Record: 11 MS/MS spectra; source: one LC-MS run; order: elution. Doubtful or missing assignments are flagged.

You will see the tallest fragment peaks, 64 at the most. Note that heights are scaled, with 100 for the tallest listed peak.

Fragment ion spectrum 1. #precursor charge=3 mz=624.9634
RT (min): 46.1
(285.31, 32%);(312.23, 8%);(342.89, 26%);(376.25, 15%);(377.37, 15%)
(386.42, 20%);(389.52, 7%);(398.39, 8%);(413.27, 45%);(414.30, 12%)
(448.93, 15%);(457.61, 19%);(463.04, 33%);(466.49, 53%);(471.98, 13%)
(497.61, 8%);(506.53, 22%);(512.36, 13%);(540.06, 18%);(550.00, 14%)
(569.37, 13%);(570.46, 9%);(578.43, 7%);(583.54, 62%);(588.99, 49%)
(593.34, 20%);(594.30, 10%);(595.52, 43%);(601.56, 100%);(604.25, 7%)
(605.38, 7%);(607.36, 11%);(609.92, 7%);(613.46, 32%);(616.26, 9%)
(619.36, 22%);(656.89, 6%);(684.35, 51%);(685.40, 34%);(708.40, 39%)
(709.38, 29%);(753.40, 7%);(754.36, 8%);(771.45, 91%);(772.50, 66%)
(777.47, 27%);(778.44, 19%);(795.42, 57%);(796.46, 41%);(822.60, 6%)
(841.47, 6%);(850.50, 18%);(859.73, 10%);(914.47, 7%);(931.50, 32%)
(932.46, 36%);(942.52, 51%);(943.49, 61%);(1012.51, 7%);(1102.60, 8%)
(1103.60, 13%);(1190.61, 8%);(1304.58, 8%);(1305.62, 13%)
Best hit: [TMT6plex]-VTYDSFC[Carbamidomethyl]SN[Deamidated]GVTHR - 0.98
Explained peaks:
m/z 771.45: y7
m/z 583.54: y10^2
m/z 795.42: b5
m/z 466.49: y8^2
m/z 942.52: b6
m/z 684.35: y6
m/z 413.27: y3
m/z 595.52: b8^2
m/z 708.40: b4
m/z 285.31: y5^2
m/z 931.50: y8
m/z 777.47: b5-H2O
m/z 342.89: y6^2
m/z 619.36: precursor-H2O^3
m/z 593.34: b3
m/z 386.42: y7^2
m/z 540.06: y9^2
m/z 569.37: y5
m/z 471.98: b6^2
m/z 512.36: y4
m/z 414.30: y3 isotope
m/z 594.30: b3 isotope
m/z 398.39: b5^2
m/z 312.23: y2
m/z 1102.60: b7
m/z 754.36: y7-NH3
m/z 1304.58: b9
m/z 389.52: y10^3
m/z 753.40: y7-H2O

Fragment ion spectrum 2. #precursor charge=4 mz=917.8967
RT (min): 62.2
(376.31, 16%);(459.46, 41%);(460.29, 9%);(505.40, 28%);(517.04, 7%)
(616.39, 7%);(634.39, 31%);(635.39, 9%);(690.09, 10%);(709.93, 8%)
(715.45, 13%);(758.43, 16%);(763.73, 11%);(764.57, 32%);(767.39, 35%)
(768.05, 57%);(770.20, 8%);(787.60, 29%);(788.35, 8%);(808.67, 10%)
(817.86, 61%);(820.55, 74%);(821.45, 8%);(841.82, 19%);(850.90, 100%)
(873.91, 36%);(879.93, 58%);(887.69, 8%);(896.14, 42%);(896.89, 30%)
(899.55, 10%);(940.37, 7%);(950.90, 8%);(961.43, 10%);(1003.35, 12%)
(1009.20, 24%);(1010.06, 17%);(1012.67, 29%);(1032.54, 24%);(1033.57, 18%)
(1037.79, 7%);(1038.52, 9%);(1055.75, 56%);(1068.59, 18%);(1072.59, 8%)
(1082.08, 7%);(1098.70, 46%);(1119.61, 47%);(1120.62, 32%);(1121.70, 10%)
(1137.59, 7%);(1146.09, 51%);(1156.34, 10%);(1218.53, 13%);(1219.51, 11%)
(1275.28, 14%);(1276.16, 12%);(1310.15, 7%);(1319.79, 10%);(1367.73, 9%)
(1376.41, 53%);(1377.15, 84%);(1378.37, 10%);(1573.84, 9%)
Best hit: [TMT6plex]-C[Carbamidomethyl]PPVHHGC[Carbamidomethyl]EDDPC[Carbamidomethyl]PEGSEC[Carbamidomethyl]VSDPWEEK[TMT6plex] picked at isotope +1 - 0.99
Explained peaks:
m/z 820.55: y4 or b5
m/z 1376.41: b22^2
m/z 1119.61: y7
m/z 896.14: b13^2
m/z 459.46: y5^2 or a2
m/z 767.39: b11^2
m/z 1120.62: y7 isotope
m/z 634.39: y3
m/z 505.40: y2
m/z 1032.54: y6
m/z 1009.20: b15^2
m/z 1033.57: y6 isotope
m/z 376.31: y1
m/z 1275.28: b20^2
m/z 1218.53: y8
m/z 1219.51: y8 isotope
m/z 690.09: y9^2
m/z 899.55: y5-H2O
m/z 635.39: y3 isotope
m/z 709.93: b10^2
m/z 517.04: y6^2
m/z 616.39: y3-H2O
m/z 1037.79: b16^2

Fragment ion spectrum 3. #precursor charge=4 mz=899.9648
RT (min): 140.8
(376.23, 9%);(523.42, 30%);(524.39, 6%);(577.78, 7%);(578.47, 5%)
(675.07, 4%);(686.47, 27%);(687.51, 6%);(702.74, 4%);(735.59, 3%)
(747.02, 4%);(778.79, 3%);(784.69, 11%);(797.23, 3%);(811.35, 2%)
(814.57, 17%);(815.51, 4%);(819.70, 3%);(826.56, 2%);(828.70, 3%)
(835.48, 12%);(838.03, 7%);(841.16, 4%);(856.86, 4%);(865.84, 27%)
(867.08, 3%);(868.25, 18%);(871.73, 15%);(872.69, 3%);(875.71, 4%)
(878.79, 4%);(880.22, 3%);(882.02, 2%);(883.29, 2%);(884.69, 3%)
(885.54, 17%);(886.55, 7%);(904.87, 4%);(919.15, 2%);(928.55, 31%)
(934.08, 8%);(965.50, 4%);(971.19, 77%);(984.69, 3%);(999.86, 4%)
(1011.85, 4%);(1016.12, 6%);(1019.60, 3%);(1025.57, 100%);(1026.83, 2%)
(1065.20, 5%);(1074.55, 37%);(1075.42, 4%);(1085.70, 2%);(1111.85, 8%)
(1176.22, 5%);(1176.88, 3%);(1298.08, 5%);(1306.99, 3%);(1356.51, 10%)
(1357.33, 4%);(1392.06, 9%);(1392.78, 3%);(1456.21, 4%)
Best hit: [TMT6plex]-RPASHQTFPLQQESGQTVEC[Carbamidomethyl]TVAQYFK[TMT6plex] picked at isotope +1 - 0.85; alternatively [TMT6plex]-RPASHQTFPLQQ[Deamidated]ESGQTVEC[Carbamidomethyl]TVAQYFK[TMT6plex] - 0.05
Explained peaks for the leading candidate:
m/z 1025.57: b25^3
m/z 971.19: b24^3
m/z 1074.55: b26^3
m/z 928.55: b23^3
m/z 523.42: y2
m/z 686.47: y3
m/z 885.54: y5
m/z 814.57: y4
m/z 871.73: y13-H2O^2 or b21^3
m/z 784.69: b19^3
m/z 1356.51: b22^2
m/z 1392.06: b23^2
m/z 376.23: y1
m/z 1111.85: b18^2
m/z 886.55: y5 isotope
m/z 687.51: y3 isotope
m/z 524.39: y2 isotope
m/z 1176.22: b19^2
m/z 815.51: y4 isotope
m/z 747.02: b11^2
m/z 875.71: b13^2
m/z 984.69: y6
m/z 919.15: b14^2
m/z 1085.70: y7

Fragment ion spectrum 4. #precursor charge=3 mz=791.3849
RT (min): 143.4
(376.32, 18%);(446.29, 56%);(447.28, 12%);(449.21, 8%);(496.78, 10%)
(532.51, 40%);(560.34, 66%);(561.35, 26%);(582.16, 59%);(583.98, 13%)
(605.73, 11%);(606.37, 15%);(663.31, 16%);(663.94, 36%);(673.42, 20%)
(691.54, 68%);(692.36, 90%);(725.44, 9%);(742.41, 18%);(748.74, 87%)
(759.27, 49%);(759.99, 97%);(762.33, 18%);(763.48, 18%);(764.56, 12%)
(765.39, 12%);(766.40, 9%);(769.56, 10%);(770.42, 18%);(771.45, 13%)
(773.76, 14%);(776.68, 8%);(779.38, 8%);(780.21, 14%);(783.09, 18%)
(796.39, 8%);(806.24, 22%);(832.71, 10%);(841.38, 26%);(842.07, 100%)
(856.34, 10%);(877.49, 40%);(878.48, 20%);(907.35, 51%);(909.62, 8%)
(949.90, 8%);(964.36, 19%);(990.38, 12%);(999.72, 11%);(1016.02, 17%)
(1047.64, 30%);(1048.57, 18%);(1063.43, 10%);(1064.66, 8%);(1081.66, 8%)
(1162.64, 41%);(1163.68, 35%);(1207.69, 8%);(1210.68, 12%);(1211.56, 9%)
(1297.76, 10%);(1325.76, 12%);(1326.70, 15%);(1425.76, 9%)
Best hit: [TMT6plex]-ETFGVN[Deamidated]NAVYGIDAMNPSSR - 0.90; alternatively [TMT6plex]-ETFGVNN[Deamidated]AVYGIDAMNPSSR - 0.05
Explained peaks for the leading candidate:
m/z 748.74: b12^2
m/z 560.34: y5
m/z 446.29: y4
m/z 907.35: b15^2
m/z 1162.64: b9
m/z 877.49: y8
m/z 532.51: b8^2
m/z 1163.68: b9 isotope
m/z 1047.64: y10
m/z 841.38: b14^2
m/z 561.35: y5 isotope
m/z 806.24: b13^2
m/z 964.36: b16^2
m/z 763.48: b5
m/z 1048.57: y10 isotope
m/z 762.33: y7
m/z 663.31: b10^2
m/z 447.28: y4 isotope
m/z 990.38: y9
m/z 1210.68: y11
m/z 1325.76: b10
m/z 605.73: y11^2
m/z 1063.43: b8
m/z 832.71: b14-H2O^2
m/z 1211.56: y11 isotope

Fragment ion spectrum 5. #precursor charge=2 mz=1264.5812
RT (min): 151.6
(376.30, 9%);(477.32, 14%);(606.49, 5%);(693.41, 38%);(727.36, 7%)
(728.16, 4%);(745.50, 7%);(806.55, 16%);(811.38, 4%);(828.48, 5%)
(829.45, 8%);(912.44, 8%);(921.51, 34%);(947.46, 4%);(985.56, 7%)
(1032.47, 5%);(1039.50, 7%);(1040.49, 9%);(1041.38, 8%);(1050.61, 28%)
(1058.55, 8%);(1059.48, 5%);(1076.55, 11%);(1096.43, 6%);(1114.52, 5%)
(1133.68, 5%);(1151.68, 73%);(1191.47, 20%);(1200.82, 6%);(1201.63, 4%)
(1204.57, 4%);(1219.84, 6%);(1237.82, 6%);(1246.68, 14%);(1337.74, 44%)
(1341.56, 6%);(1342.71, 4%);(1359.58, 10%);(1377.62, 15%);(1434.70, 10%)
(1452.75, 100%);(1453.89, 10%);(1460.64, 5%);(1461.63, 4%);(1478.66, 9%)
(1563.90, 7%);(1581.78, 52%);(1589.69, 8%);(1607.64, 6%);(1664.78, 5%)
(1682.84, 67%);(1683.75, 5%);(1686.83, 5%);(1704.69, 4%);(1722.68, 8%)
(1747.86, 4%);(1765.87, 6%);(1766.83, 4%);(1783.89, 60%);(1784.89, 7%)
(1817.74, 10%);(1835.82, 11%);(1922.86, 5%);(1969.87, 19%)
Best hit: NSVEEWTTEDWTEDLSETK[TMT6plex] - 0.99
Explained peaks:
m/z 1452.75: y10
m/z 1151.68: y8
m/z 1682.84: y12
m/z 1783.89: y13
m/z 1581.78: y11
m/z 1337.74: y9
m/z 693.41: y4
m/z 921.51: y6
m/z 1050.61: y7
m/z 1191.47: b10
m/z 1969.87: y14
m/z 806.55: y5
m/z 1377.62: b11
m/z 477.32: y2
m/z 1835.82: b15
m/z 1076.55: b9
m/z 1453.89: y10 isotope
m/z 1359.58: b11-H2O
m/z 1434.70: y10-H2O
m/z 1817.74: b15-H2O
m/z 376.30: y1
m/z 1478.66: b12
m/z 829.45: b7-NH3
m/z 1722.68: b14
m/z 1058.55: b9-H2O
m/z 1589.69: b13-H2O
m/z 727.36: b6-H2O
m/z 1563.90: y11-H2O
m/z 745.50: b6
m/z 1784.89: y13 isotope
m/z 985.56: y14^2
m/z 1607.64: b13
m/z 1765.87: y13-H2O
m/z 1460.64: b12-H2O
m/z 828.48: b7-H2O
m/z 606.49: y3
m/z 1664.78: y12-H2O
m/z 1114.52: y16^2
m/z 1683.75: y12 isotope
m/z 1133.68: y8-H2O
m/z 1922.86: b16
m/z 728.16: b6-H2O isotope
m/z 947.46: b8
m/z 1704.69: b14-H2O

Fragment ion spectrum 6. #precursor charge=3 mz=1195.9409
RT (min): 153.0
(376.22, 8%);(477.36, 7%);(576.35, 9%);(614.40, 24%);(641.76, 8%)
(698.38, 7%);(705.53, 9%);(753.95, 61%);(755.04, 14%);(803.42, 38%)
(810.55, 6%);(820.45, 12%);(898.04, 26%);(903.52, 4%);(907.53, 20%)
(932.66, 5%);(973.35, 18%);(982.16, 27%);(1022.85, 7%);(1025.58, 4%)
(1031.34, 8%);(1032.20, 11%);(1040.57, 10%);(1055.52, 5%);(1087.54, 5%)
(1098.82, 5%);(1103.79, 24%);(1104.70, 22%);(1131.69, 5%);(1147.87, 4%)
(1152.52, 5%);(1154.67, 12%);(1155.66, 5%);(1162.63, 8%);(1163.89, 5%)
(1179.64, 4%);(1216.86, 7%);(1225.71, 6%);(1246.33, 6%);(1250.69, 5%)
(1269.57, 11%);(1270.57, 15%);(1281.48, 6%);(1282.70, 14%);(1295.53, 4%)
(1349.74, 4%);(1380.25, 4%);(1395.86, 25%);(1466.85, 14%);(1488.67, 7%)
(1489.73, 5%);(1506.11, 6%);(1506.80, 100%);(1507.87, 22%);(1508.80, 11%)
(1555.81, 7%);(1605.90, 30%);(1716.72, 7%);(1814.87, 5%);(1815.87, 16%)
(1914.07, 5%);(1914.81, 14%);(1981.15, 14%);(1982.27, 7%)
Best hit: [TMT6plex]-AELAPVNTEGALLDNGSVVPNC[Carbamidomethyl]DISN[Deamidated]GGSQK[TMT6plex] - 0.95
Explained peaks:
m/z 1506.80: y12
m/z 753.95: y12^2
m/z 803.42: y13^2 or y6-NH3
m/z 1605.90: y13 or b30^2
m/z 982.16: y17^2 or b18-H2O^2
m/z 898.04: b16^2
m/z 1395.86: b12
m/z 614.40: b4
m/z 1507.87: y12 isotope
m/z 907.53: y7
m/z 973.35: y17-H2O^2 or y17-NH3^2
m/z 1981.15: b18
m/z 1282.70: b11
m/z 820.45: y6
m/z 1154.67: b9
m/z 1040.57: b19^2
m/z 705.53: y5 or y11^2
m/z 376.22: y1
m/z 1982.27: b18 isotope
m/z 1216.86: y22^2
m/z 1488.67: y12-H2O
m/z 810.55: b6
m/z 932.66: b17-H2O^2
m/z 1155.66: b9 isotope
m/z 1152.52: y20^2
m/z 1025.58: b8
m/z 1295.53: y10

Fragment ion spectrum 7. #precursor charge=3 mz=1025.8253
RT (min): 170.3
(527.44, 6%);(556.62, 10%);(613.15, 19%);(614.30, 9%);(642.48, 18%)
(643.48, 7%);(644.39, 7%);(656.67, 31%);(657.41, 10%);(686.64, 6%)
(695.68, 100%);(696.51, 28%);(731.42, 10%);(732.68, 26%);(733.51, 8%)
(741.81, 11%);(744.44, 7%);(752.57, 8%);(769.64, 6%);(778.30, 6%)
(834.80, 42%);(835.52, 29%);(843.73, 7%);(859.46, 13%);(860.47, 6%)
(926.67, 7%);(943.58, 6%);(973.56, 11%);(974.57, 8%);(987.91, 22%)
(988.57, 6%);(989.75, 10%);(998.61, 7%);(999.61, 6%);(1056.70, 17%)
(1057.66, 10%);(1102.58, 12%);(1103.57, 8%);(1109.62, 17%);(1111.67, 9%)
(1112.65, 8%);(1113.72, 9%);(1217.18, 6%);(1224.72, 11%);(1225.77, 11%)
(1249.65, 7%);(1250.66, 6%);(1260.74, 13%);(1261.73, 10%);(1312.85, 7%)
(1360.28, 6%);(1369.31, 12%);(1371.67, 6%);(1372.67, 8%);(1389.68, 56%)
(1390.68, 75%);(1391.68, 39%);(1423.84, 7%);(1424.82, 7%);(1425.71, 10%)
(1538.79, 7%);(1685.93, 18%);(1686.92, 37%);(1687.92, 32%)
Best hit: [TMT6plex]-SPLDPDSGLLSC[Carbamidomethyl]TLPN[Deamidated]GFGGQSGPEGER picked at isotope +1 - 0.90
Explained peaks:
m/z 695.68: y14^2
m/z 1389.68: y14
m/z 834.80: b14-H2O^2
m/z 656.67: b11^2
m/z 613.15: b10^2
m/z 1685.93: b14
m/z 642.48: b4
m/z 859.46: y8
m/z 973.56: y10
m/z 1224.72: b10
m/z 731.42: y7
m/z 1111.67: b9
m/z 1372.67: y14-NH3
m/z 1112.65: b9 isotope
m/z 974.57: y10 isotope
m/z 998.61: b8
m/z 644.39: y6
m/z 643.48: b4 isotope
m/z 843.73: b14^2
m/z 527.44: b3
m/z 1371.67: y14-H2O
m/z 860.47: y8 isotope
m/z 1217.18: y24^2

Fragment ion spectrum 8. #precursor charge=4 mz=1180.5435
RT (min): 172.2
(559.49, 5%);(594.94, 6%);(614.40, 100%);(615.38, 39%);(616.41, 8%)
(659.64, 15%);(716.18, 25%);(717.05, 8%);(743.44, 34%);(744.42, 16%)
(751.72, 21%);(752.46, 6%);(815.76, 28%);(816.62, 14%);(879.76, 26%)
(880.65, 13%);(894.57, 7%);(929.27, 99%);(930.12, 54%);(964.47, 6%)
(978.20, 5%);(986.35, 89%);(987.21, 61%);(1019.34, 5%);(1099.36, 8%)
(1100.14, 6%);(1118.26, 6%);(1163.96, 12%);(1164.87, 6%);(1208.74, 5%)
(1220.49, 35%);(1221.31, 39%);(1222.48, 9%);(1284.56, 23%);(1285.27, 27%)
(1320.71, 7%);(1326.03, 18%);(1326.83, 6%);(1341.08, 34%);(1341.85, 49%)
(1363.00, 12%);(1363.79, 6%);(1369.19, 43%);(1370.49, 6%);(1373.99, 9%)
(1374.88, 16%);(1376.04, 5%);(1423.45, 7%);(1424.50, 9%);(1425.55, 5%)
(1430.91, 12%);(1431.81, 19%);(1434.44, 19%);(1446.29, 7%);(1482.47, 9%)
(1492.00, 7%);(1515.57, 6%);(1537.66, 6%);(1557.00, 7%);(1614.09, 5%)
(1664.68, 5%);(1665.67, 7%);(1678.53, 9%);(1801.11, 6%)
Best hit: [TMT6plex]-SDASREELAELAQQVN[Deamidated]PEEIQLGEDEDEDEM[Oxidation]DLEPNEVR picked at isotope +2 - 0.30; alternatively [TMT6plex]-SDASREELAELAQ[Deamidated]QVNPEEIQLGEDEDEDEM[Oxidation]DLEPNEVR picked at isotope +2 - 0.25; alternatively [TMT6plex]-SDASREELAELAQQVNPEEIQLGEDEDEDEM[Oxidation]DLEPNEVR picked at isotope +3 - 0.15; alternatively [TMT6plex]-SDASREELAELAQQ[Deamidated]VNPEEIQLGEDEDEDEM[Oxidation]DLEPNEVR picked at isotope +2 - 0.15
Explained peaks for the leading candidate:
m/z 614.40: y5
m/z 929.27: b15^2
m/z 986.35: b16^2 or b7-H2O
m/z 615.38: y5 isotope
m/z 1220.49: b20^2
m/z 1341.08: b22^2
m/z 743.44: y6
m/z 815.76: b13^2
m/z 879.76: b14^2
m/z 716.18: b11^2
m/z 1284.56: b21^2
m/z 751.72: b12^2
m/z 1434.44: b24^2
m/z 744.42: y6 isotope
m/z 659.64: b10^2
m/z 1430.91: b11 or y24^2
m/z 1163.96: b19^2
m/z 1678.53: b28^2
m/z 1373.99: y23^2
m/z 1492.00: b25^2
m/z 594.94: b9^2
m/z 559.49: b8^2
m/z 1614.09: b27^2

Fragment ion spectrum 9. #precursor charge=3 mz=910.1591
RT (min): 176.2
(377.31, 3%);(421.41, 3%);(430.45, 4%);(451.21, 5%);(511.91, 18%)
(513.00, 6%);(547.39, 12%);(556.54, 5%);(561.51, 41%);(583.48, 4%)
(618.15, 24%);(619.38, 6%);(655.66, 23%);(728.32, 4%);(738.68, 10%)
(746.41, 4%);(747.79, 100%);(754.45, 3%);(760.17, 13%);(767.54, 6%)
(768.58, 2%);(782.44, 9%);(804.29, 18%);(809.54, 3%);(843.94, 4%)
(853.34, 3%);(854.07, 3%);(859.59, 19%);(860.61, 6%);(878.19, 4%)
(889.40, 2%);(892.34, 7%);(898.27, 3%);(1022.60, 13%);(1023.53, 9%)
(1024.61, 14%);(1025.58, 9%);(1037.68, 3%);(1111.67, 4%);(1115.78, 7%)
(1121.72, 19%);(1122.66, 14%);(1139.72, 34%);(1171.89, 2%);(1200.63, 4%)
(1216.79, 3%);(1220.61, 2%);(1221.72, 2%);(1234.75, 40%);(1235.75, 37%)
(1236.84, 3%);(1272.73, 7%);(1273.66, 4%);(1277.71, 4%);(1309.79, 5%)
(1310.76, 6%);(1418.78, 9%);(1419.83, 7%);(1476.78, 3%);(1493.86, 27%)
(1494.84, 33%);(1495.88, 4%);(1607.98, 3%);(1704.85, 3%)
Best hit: [TMT6plex]-TAQDTLYVLPSPTSPC[Carbamidomethyl]PSPVLVR picked at isotope +1 - 0.90
Explained peaks:
m/z 747.79: y14^2
m/z 561.51: b8^2
m/z 1234.75: b9
m/z 1235.75: b9 isotope
m/z 1493.86: y14
m/z 618.15: b9^2
m/z 655.66: y12^2
m/z 1121.72: b8 or b19^2
m/z 859.59: b6
m/z 511.91: b7^2
m/z 804.29: y15^2
m/z 1024.61: y9
m/z 1022.60: b7
m/z 738.68: y14-H2O^2
m/z 1023.53: b7 isotope
m/z 1418.78: b11
m/z 1025.58: y9 isotope
m/z 1419.83: b11 isotope
m/z 860.61: b6 isotope
m/z 767.54: y7
m/z 1309.79: y12
m/z 556.54: y10^2
m/z 746.41: b5
m/z 1111.67: y10
m/z 583.48: y5
m/z 1216.79: b9-H2O
m/z 1476.78: y14-NH3
m/z 768.58: y7 isotope

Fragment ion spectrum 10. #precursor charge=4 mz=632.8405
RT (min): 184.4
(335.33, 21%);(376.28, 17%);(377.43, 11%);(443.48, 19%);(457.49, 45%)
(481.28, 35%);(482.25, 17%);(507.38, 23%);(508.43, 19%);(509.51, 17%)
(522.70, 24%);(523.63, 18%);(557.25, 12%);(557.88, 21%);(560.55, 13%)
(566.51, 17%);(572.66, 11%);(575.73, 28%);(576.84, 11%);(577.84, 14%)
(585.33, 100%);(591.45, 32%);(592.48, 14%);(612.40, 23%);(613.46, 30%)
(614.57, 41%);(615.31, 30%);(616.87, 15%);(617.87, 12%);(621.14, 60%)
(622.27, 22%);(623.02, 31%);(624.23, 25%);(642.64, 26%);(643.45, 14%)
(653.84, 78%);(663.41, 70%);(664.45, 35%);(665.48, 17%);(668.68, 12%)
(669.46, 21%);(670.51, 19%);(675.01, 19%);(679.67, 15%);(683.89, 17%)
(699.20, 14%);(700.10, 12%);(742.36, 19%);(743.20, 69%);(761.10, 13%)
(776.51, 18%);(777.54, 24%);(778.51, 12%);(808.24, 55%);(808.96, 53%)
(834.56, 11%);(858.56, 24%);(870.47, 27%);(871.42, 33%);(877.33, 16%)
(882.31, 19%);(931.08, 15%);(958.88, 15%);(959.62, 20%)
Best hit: [TMT6plex]-NHMGPFMSILQEHIGVMK[TMT6plex] picked at isotope +1 - 0.99
Explained peaks:
m/z 663.41: y4
m/z 808.24: y12^2 or b12^2
m/z 457.49: b6^2 or y6^2
m/z 664.45: y4 isotope
m/z 481.28: b2
m/z 623.02: b9^2
m/z 642.64: y9^2
m/z 507.38: y2
m/z 612.40: b3
m/z 335.33: b4^2
m/z 669.46: b4
m/z 776.51: y5
m/z 376.28: y1
m/z 566.51: b8^2
m/z 679.67: b10^2
m/z 958.88: y15^2
m/z 699.20: y10^2

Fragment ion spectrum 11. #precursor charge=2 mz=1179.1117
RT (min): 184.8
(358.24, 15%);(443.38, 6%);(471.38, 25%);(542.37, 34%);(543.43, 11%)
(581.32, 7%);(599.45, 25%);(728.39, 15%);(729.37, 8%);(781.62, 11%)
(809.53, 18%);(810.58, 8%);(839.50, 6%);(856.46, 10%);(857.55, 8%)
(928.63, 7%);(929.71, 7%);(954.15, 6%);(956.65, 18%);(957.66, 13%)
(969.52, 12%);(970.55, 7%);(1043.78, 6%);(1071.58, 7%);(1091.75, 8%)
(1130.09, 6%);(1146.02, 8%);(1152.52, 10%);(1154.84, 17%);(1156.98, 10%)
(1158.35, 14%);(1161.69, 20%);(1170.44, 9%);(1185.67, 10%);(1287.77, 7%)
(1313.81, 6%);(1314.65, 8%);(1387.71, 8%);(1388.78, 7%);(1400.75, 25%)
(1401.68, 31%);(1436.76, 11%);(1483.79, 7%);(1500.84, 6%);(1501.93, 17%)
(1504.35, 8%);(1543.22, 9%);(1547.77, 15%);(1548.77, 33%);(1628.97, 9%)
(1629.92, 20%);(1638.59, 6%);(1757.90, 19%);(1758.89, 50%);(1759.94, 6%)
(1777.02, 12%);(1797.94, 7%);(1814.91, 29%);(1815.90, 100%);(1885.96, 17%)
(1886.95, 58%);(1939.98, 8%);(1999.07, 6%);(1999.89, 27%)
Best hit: [TMT6plex]-QLAGPLFSENTLQFYNER picked at isotope +1 - 0.65; alternatively [TMT6plex]-QLAGPLFSEN[Deamidated]TLQFYNER - 0.25; alternatively [TMT6plex]-QLAGPLFSENTLQ[Deamidated]FYNER - 0.10
Explained peaks for the leading candidate:
m/z 1758.89: b14-NH3
m/z 542.37: b3
m/z 1814.91: y15
m/z 471.38: b2
m/z 1400.75: y11
m/z 599.45: b4
m/z 1757.90: y14
m/z 956.65: b7
m/z 809.53: b6
m/z 1885.96: y16
m/z 1547.77: y12
m/z 358.24: b1
m/z 728.39: y5
m/z 957.66: b7 isotope
m/z 969.52: y7
m/z 781.62: a6
m/z 543.43: b3 isotope
m/z 856.46: y6
m/z 1628.97: b13
m/z 1387.71: b11
m/z 810.58: b6 isotope
m/z 729.37: y5 isotope
m/z 1388.78: b11 isotope
m/z 970.55: y7 isotope
m/z 581.32: y4
m/z 1797.94: y15-NH3
m/z 1483.79: b12-NH3
m/z 928.63: a7
m/z 1043.78: b8
m/z 443.38: a2
m/z 1313.81: y10
m/z 1500.84: b12
m/z 1759.94: b14-NH3 isotope
m/z 839.50: y6-NH3
m/z 1999.07: y17

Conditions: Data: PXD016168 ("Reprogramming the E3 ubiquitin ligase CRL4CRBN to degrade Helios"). organism=Homo sapiens. Experimental condition: run type: fraction series; strain: Jurkat; material: cells; health: T-cell acute lymphoblastic leukemia cell line; time: 4 hours; tmt channels: vehicle (DMSO) x3, ALV1 1 µM, ALV2 1 µM; fraction: 23. Protein digestion was performed with trypsin. Fragment spectra were generated by CID and measured on Orbitrap Fusion Lumos. Fragment masses are of low resolution, good to about 0.5 m/z.